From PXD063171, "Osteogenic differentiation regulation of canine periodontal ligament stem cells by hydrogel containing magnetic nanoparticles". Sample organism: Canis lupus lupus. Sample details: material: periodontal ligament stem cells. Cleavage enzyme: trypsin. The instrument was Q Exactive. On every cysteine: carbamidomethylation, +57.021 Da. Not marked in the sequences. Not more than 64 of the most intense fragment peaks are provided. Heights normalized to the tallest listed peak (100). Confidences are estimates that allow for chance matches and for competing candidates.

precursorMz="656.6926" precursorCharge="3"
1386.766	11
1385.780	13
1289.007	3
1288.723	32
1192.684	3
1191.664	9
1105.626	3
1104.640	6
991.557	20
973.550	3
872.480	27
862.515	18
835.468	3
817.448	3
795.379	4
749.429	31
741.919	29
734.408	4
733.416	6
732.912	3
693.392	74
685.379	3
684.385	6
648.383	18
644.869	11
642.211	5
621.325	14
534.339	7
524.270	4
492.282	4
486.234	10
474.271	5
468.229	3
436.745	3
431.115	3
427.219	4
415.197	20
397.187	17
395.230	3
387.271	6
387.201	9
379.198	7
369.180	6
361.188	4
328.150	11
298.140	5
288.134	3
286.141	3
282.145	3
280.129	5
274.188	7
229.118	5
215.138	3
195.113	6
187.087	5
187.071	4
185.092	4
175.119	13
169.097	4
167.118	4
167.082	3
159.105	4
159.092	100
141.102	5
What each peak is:
  141.102 internal AP-CO
  159.092 imm(W)
  167.082 internal PS-H2O
  167.118 internal PP-CO
  169.097 internal AP
  175.119 y1
  185.092 internal PS
  195.113 internal PP
  215.138 internal LT
  229.118 b2
  274.188 y2
  282.145 internal PPS
  288.134 internal TW
  379.198 internal PPPS
  387.201 a3
  387.271 y3
  395.230 internal PPSI
  397.187 b3-H2O
  415.197 b3
  427.219 internal PSIE
  474.271 internal NFLV
  486.234 b4
  492.282 internal PPPSI
  524.270 internal PPSIE
  534.339 y4
  621.325 internal PPPSIE
  644.869 y11 2+
  648.383 y5
  684.385 y12-H2O 2+
  693.392 y12 2+
  732.912 y13-H2O 2+
  741.919 y13 2+
  749.429 y6
  862.515 y7
  973.550 y8-H2O
  991.557 y8
  1104.640 y9
  1191.664 y10
  1288.723 y11
  1385.780 y12
Proposed sequence: [Formyl]-VTWAPPPSIELTNFLVR - medium, 75% or VT[Formyl]WAPPPSIELTNFLVR - very low, 10%
Same sequence; the site is what is uncertain.